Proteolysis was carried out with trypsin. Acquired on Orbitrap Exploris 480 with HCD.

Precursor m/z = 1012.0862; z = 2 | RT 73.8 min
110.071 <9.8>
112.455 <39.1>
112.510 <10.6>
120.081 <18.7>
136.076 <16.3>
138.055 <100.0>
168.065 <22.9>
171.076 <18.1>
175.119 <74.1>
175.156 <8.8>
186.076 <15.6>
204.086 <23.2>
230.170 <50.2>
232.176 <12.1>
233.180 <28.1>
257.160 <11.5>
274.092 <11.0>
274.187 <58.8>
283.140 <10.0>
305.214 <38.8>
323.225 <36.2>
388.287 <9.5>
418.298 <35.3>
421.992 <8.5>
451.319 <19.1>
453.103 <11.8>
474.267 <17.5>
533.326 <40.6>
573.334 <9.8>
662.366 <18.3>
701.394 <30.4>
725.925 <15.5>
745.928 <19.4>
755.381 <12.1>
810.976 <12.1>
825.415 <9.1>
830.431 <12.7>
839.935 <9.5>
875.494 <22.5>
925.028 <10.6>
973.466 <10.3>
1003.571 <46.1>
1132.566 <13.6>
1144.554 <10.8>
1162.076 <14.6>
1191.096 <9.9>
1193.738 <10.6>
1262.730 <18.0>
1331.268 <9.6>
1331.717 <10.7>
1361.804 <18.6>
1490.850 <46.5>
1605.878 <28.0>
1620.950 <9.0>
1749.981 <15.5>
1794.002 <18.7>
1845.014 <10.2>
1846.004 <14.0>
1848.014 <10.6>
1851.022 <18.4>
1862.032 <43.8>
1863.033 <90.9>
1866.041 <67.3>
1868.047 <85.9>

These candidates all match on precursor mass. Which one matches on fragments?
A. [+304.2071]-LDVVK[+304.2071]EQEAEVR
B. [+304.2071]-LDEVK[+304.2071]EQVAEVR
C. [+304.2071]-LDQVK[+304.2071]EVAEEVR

B
Matched b and y ions: 13 for A, 21 for B and 12 for C.

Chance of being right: 0.99
Assignments: 175.119 y1 | 257.160 y2-NH3 | 274.187 y2 | 305.214 cleaved tag | 418.298 b1 | 474.267 y4 | 533.326 b2 | 573.334 y5 | 662.366 b3 | 701.394 y6 | 725.925 b7++ | 745.928 y10++ | 810.976 b9++ | 830.431 y7 | 875.494 b10++ | 925.028 b11++ | 1003.571 precursor-NH3++ | 1193.738 b5 | 1262.730 y8 | 1361.804 y9 | 1490.850 y10 | 1605.878 y11 | 1620.950 b9 | 1749.981 b10